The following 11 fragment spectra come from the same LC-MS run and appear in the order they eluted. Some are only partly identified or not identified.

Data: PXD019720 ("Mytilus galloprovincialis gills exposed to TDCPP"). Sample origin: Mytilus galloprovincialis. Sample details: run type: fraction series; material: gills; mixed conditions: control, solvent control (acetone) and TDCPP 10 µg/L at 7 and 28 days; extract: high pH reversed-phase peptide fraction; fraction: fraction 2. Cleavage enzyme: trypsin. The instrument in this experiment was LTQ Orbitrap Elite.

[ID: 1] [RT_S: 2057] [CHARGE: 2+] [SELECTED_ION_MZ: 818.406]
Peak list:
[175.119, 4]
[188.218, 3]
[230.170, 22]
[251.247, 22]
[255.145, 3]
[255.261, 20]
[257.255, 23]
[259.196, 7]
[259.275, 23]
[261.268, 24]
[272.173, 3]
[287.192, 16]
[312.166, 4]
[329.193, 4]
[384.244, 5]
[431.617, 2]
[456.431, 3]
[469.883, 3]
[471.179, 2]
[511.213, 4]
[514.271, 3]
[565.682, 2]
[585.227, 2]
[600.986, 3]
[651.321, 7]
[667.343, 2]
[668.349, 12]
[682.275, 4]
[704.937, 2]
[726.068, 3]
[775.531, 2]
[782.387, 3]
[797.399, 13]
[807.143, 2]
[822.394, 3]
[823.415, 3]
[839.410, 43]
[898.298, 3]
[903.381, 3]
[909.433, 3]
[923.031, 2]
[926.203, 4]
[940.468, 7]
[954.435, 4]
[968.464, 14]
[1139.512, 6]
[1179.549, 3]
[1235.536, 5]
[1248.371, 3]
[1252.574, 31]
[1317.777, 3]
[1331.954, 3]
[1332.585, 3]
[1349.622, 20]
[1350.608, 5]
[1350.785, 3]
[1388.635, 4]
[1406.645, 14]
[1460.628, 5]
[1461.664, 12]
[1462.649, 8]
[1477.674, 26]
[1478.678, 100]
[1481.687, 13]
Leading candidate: [TMT6plex]-GPP[Oxidation]GQDGNPGGQGPR (highly likely, 90%)
PTMs: a TMT 6/10/11-plex tag on the N-terminus and oxidation on P3 | Molecular formula: C64[13C]4H107N22[15N]O24 | Species: Mytilus galloprovincialis | Precursor neutral mass: 1634.797 Da
Peak assignments: 175.119 y1 | 272.173 y2 | 329.193 y3 | 514.271 y5 | 668.349 y7 | 782.387 y8 | 839.410 y9 | 954.435 y10 | 1139.512 y12 | 1252.574 y13 | 1349.622 y14 | 287.192 b1 | 384.244 b2 | 797.399 b6 | 968.464 b8 | 1179.549 b11 | 1461.664 b14 | 255.145 y2-NH3 | 312.166 y3-NH3 | 651.321 y7-NH3 | 822.394 y9-NH3 | 1235.536 y13-NH3 | 1332.585 y14-NH3 | 259.196 a1 | 940.468 a8 | 511.213 internal PP[Oxidation]GQD | 585.227 internal P[Oxidation]GQDGN | 230.170 whole tag

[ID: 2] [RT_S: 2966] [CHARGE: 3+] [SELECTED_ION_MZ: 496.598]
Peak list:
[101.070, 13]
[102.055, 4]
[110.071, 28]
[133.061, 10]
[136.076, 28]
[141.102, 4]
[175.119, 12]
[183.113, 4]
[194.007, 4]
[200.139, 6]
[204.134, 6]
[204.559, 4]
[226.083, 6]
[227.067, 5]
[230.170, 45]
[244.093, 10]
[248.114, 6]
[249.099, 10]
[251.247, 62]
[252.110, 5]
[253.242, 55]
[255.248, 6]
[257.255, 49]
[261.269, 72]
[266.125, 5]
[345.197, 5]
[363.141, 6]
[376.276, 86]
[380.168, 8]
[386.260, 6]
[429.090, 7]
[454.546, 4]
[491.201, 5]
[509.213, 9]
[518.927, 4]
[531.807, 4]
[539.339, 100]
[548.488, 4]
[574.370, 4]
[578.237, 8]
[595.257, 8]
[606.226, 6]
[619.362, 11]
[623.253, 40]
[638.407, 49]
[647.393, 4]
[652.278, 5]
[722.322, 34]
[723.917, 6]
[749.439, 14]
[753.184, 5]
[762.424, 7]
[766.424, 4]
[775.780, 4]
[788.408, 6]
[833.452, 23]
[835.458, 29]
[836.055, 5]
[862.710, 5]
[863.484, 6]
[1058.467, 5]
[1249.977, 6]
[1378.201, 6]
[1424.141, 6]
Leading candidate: DQQHNVQVYK[TMT6plex] (almost certain, 99%)
PTMs: a TMT 6/10/11-plex tag on K10 | Molecular formula: C62[13C]4H103N18[15N]O20 | Species: Mytilus galloprovincialis | Precursor neutral mass: 1486.772 Da
Peak assignments: 376.276 y1 | 539.339 y2 | 638.407 y3 | 244.093 b2 | 509.213 b4 | 623.253 b5 | 722.322 b6 | 749.439 y4-NH3 | 226.083 b2-H2O | 227.067 b2-NH3 | 491.201 b4-H2O | 606.226 b5-NH3 | 595.257 a5 | 252.110 internal HN | 266.125 internal QH | 380.168 internal QHN | 101.070 Q immonium | 110.071 H immonium | 136.076 Y immonium | 230.170 whole tag

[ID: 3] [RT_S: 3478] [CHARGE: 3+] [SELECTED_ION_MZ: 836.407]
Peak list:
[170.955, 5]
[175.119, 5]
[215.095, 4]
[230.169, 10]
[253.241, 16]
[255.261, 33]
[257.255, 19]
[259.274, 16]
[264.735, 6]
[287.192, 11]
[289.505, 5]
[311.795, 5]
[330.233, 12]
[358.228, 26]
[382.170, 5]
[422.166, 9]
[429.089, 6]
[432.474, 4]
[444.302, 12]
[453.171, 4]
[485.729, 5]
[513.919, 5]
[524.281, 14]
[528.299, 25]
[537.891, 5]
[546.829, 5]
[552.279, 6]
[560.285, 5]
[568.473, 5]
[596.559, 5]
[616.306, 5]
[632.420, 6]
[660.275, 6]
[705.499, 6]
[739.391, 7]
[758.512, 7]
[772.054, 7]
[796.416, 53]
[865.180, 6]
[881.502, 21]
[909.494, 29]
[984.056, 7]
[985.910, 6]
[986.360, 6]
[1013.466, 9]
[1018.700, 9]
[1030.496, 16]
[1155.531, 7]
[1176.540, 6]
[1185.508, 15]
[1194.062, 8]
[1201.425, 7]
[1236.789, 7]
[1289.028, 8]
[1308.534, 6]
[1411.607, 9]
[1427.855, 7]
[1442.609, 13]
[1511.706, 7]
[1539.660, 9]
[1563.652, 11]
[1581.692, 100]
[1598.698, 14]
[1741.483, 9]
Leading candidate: [TMT6plex]-GAP[Oxidation]GPNGIP[Oxidation]GPEGDSGRNGETGPR (less likely, 35%)
Precursor neutral mass: 2506.199 Da
Peak assignments: 175.119 y1 | 616.306 y6 | 1030.496 y10 | 1598.698 y16 | 287.192 b1 | 358.228 b2 | 528.299 b4 | 739.391 b6 | 796.416 b7 | 909.494 b8 | 1013.466 y10-NH3 | 1185.508 y12-NH3 | 1411.607 y14-NH3 | 1581.692 y16-NH3 | 330.233 a2 | 881.502 a8 | 382.170 internal P[Oxidation]GPN | 552.279 internal P[Oxidation]GPNGI | 230.169 whole tag

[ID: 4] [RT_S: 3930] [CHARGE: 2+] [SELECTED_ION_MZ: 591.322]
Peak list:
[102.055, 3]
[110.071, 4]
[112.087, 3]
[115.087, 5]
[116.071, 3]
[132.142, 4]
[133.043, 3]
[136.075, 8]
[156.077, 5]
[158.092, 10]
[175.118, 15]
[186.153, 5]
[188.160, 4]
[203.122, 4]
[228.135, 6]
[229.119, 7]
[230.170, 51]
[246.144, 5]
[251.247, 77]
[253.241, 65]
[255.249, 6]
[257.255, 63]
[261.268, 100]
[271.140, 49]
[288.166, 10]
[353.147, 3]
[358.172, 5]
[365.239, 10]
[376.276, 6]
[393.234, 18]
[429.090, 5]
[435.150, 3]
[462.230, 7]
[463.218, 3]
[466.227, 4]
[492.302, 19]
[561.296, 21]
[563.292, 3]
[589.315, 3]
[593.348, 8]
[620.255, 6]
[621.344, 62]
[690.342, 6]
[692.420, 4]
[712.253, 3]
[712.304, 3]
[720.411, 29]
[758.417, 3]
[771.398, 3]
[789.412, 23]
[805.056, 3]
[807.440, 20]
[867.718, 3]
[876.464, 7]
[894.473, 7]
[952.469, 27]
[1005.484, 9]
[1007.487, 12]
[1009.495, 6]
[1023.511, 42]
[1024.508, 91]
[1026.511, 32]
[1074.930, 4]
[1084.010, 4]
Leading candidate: [TMT6plex]-YVEVSSP[Oxidation]R (highly likely, 90%)
PTMs: a TMT 6/10/11-plex tag on the N-terminus and oxidation on P7 | Molecular formula: C49[13C]4H85N12[15N]O17 | Precursor neutral mass: 1180.629 Da
Peak assignments: 175.118 y1 | 288.166 y2 | 462.230 y4 | 561.296 y5 | 690.342 y6 | 789.412 y7 | 393.234 b1 | 492.302 b2 | 621.344 b3 | 720.411 b4 | 807.440 b5 | 894.473 b6 | 158.092 y1-NH3 | 271.140 y2-NH3 | 358.172 y3-NH3 | 771.398 y7-H2O | 876.464 b6-H2O | 365.239 a1 | 593.348 a3 | 692.420 a4 | 102.055 E immonium | 112.087 R-NH3 immonium | 136.075 Y immonium | 230.170 whole tag

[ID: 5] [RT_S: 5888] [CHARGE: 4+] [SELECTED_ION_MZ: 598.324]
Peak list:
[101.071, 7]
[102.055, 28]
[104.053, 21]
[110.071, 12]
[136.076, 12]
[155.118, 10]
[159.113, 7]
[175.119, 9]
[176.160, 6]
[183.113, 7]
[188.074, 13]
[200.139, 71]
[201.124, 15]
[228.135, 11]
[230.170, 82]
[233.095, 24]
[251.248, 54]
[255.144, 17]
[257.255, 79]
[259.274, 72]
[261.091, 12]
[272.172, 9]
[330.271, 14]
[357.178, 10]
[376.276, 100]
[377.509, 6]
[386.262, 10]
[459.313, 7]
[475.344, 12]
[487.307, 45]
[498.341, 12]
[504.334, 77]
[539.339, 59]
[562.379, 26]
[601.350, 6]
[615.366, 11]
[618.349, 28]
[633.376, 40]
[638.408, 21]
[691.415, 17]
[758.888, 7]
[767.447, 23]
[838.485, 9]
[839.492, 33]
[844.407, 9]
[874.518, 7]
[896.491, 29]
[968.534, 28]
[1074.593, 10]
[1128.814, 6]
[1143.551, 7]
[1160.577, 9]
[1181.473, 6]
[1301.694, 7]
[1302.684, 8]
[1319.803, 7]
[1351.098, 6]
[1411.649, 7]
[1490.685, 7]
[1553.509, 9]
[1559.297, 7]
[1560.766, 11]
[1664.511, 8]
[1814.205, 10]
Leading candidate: MEK[TMT6plex]ENALDRAEQLEQK[TMT6plex] (almost certain, 99%)
PTMs: a TMT 6/10/11-plex tag on K3 and a TMT 6/10/11-plex tag on K16 | Molecular formula: C95[13C]8H174N26[15N]2O34S | Precursor neutral mass: 2389.267 Da
Peak assignments: 376.276 y1 | 504.334 y2 | 633.376 y3 | 874.518 y5 | 1074.593 y7 | 261.091 b2 | 618.349 b3 | 1160.577 b8 | 758.888 b11²⁺ | 487.307 y2-NH3 | 615.366 y3-H2O | 844.407 b5-NH3 | 1143.551 b8-NH3 | 233.095 a2 | 601.350 internal K[TMT6plex]EN | 101.071 Q immonium | 102.055 E immonium | 104.053 M immonium | 230.170 whole tag

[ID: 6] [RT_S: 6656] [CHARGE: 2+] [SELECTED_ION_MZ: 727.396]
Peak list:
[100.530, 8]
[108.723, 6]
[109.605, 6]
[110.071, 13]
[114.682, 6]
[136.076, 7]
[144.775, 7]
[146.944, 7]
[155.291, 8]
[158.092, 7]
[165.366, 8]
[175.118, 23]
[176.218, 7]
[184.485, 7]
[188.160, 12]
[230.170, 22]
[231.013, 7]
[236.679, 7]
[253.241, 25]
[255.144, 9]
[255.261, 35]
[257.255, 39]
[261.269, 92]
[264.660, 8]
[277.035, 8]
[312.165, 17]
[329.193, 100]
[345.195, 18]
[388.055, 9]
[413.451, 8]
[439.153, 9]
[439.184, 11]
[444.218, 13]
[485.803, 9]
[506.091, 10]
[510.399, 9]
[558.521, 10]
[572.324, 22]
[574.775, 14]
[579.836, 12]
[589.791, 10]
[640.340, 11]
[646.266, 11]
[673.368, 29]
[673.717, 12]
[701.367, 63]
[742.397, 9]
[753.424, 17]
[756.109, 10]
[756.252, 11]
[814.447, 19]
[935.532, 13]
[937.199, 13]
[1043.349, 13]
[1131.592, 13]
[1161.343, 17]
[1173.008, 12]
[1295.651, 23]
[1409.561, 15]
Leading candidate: [TMT6plex]-DLNEIPVN[Deamidated]GPR (almost certain, 99%)
PTMs: a TMT 6/10/11-plex tag on the N-terminus and deamidation on N8 | Molecular formula: C60[13C]4H105N16[15N]O21 | Species: Mytilus galloprovincialis | Precursor neutral mass: 1452.777 Da
Peak assignments: 175.118 y1 | 329.193 y3 | 444.218 y4 | 640.340 y6 | 753.424 y7 | 345.195 b1 | 572.324 b3 | 701.367 b4 | 814.447 b5 | 158.092 y1-NH3 | 255.144 y2-NH3 | 312.165 y3-NH3 | 673.368 a4 | 230.170 whole tag

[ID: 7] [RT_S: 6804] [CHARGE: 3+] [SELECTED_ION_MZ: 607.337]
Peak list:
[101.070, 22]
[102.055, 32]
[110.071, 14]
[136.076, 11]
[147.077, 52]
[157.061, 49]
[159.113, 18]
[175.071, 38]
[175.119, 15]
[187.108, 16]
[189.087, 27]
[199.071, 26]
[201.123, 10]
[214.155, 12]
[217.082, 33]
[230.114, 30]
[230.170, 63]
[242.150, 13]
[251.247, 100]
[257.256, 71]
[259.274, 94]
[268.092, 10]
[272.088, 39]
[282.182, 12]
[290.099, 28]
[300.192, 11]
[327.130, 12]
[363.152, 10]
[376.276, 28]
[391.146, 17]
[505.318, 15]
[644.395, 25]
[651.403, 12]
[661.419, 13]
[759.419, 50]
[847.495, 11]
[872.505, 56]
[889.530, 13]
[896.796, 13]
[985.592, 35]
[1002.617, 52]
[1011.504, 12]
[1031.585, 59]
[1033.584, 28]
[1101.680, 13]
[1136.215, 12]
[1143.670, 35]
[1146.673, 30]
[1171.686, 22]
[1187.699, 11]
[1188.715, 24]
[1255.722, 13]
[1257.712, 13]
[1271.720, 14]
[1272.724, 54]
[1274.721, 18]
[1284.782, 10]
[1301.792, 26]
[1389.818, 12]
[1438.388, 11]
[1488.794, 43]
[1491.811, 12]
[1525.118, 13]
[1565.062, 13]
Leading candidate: SSDTQLSVLLDREK[TMT6plex] (almost certain, 99%)
PTMs: a TMT 6/10/11-plex tag on K14 | Molecular formula: C74[13C]4H135N20[15N]O28 | Species: Mytilus galloprovincialis | Precursor neutral mass: 1818.989 Da
Peak assignments: 376.276 y1 | 505.318 y2 | 661.419 y3 | 889.530 y5 | 1002.617 y6 | 1101.680 y7 | 1188.715 y8 | 1301.792 y9 | 651.403 y9²⁺ | 175.071 b2 | 290.099 b3 | 391.146 b4 | 644.395 y3-NH3 | 759.419 y4-NH3 | 872.505 y5-NH3 | 985.592 y6-NH3 | 1171.686 y8-NH3 | 1284.782 y9-NH3 | 157.061 b2-H2O | 272.088 b3-H2O | 147.077 a2 | 363.152 a4 | 282.182 internal LSV-H2O | 300.192 internal LSV | 101.070 Q immonium | 102.055 E immonium | 230.170 whole tag

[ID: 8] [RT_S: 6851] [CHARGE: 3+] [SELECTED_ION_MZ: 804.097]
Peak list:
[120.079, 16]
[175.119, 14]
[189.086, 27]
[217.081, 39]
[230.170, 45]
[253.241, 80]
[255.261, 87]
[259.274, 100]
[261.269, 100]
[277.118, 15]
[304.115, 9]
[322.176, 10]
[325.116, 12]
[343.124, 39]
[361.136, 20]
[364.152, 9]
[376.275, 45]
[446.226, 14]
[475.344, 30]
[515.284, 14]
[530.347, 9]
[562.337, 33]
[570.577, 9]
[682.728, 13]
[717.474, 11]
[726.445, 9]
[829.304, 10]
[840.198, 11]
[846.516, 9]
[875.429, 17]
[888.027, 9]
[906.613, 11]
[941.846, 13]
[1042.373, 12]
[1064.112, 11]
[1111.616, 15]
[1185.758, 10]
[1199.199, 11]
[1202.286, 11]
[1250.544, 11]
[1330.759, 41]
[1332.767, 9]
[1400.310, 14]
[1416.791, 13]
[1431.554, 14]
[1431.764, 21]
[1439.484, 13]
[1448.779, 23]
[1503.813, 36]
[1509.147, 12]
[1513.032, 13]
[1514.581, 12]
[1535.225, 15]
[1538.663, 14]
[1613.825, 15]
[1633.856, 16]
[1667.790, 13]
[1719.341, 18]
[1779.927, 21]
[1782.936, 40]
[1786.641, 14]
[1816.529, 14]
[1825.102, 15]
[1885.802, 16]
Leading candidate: SESGIFESSPEGK[TMT6plex]EEIVK[TMT6plex] (highly likely, 90%)
PTMs: a TMT 6/10/11-plex tag on K13 and a TMT 6/10/11-plex tag on K18 | Molecular formula: C100[13C]8H174N22[15N]2O37 | Species: Mytilus galloprovincialis | Precursor neutral mass: 2409.269 Da
Peak assignments: 376.275 y1 | 475.344 y2 | 717.474 y4 | 846.516 y5 | 217.081 b2 | 304.115 b3 | 361.136 b4 | 1185.758 y6-H2O | 343.124 b4-H2O | 189.086 a2 | 120.079 F immonium | 230.170 whole tag

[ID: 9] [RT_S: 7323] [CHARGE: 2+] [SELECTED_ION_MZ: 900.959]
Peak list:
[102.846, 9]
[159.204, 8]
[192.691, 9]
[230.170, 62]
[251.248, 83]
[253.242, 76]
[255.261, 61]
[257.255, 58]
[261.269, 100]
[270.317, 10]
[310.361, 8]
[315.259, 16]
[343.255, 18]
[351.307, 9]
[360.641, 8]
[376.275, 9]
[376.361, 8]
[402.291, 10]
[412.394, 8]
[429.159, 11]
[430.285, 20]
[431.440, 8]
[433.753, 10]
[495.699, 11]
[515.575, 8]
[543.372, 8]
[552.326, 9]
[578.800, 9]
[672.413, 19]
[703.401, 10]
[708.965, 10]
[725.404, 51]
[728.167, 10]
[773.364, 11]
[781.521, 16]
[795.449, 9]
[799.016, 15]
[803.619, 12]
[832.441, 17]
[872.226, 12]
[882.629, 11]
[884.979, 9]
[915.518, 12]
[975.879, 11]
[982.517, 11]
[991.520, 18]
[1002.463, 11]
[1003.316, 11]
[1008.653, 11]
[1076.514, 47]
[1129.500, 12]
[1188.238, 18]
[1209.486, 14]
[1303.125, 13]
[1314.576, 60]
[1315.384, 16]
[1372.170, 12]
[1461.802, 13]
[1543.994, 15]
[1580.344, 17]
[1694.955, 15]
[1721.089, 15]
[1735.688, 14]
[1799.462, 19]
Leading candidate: [TMT6plex]-LSLEC[Carbamidomethyl]EN[Deamidated]GEYK[TMT6plex] (more likely than not, 65%)
Precursor neutral mass: 1799.903 Da
Peak assignments: 376.275 y1 | 725.404 y4 | 1129.500 y7 | 343.255 b1 | 430.285 b2 | 543.372 b3 | 672.413 b4 | 832.441 b5 | 1076.514 b7 | 315.259 a1 | 402.291 a2 | 230.170 whole tag

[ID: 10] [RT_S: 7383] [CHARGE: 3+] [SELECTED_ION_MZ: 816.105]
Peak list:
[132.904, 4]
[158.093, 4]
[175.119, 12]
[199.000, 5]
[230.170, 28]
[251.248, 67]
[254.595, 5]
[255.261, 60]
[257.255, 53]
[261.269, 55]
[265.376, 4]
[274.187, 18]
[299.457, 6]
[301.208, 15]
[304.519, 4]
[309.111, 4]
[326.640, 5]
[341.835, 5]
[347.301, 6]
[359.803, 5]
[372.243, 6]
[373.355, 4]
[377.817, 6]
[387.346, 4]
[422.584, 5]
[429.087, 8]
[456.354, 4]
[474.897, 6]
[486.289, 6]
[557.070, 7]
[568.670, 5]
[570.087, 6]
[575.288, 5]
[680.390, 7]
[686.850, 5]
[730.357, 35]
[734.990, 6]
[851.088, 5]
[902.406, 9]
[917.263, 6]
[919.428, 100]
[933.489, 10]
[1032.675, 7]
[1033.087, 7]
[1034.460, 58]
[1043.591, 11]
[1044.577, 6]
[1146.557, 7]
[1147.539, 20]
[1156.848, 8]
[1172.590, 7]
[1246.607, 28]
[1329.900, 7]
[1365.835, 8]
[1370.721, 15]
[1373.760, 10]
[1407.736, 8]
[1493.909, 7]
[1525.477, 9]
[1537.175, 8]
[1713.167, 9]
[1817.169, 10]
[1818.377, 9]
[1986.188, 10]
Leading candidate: [TMT6plex]-AANEDK[TMT6plex]IVIN[Deamidated]NC[Carbamidomethyl]ELEVR (almost certain, 99%)
PTMs: a TMT 6/10/11-plex tag on the N-terminus, a TMT 6/10/11-plex tag on K6, deamidation on N10 and carbamidomethylation on C12 | Molecular formula: C98[13C]8H178N26[15N]2O35S | Species: Mytilus galloprovincialis | Precursor neutral mass: 2445.293 Da
Peak assignments: 175.119 y1 | 274.187 y2 | 919.428 y7 | 1034.460 y8 | 1147.539 y9 | 1246.607 y10 | 301.208 b1 | 372.243 b2 | 486.289 b3 | 730.357 b5 | 158.093 y1-NH3 | 902.406 y7-NH3 | 230.170 whole tag

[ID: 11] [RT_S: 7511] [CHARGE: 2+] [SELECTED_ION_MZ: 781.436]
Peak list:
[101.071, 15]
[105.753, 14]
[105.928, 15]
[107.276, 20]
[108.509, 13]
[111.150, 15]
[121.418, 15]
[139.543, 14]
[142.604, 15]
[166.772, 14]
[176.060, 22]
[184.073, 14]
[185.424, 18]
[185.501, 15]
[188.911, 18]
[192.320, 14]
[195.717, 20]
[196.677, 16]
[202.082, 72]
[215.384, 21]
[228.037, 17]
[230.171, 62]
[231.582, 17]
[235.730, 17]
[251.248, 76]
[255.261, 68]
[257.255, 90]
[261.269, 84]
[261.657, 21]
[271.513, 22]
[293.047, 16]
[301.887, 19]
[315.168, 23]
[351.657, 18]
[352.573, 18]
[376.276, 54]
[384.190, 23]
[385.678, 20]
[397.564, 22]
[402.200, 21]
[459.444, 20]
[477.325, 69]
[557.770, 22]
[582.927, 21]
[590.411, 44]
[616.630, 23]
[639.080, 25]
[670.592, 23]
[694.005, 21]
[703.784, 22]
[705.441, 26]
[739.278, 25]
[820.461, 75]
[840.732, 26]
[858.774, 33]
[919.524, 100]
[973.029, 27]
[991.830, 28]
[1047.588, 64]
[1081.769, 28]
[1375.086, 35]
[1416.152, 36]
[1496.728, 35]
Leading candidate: SNLSIQVDDLTK[TMT6plex] (almost certain, 99%)
PTMs: a TMT 6/10/11-plex tag on K12 | Molecular formula: C64[13C]4H117N16[15N]O24 | Species: Mytilus galloprovincialis | Precursor neutral mass: 1560.857 Da
Peak assignments: 376.276 y1 | 477.325 y2 | 590.411 y3 | 705.441 y4 | 820.461 y5 | 919.524 y6 | 1047.588 y7 | 202.082 b2 | 315.168 b3 | 402.200 b4 | 184.073 b2-H2O | 384.190 b4-H2O | 101.071 Q immonium | 230.171 whole tag